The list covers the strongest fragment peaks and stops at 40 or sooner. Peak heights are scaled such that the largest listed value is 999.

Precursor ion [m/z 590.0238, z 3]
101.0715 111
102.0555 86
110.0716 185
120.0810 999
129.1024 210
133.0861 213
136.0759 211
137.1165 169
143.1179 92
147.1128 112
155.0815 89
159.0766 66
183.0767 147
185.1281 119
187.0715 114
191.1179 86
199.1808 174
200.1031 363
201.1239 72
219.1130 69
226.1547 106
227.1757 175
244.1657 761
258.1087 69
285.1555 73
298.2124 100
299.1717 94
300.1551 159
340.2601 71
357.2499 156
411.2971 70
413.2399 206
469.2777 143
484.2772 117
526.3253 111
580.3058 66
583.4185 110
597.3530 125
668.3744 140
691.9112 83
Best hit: no confident match
Measured neutral mass: 1767.050 Da

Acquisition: Organism: Homo sapiens. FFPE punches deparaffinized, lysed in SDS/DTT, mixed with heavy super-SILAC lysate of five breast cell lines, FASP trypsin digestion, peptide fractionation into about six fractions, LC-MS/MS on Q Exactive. Experimental condition: material: breast tumour tissue (FFPE) spiked with super-SILAC mix. Fragmented by HCD.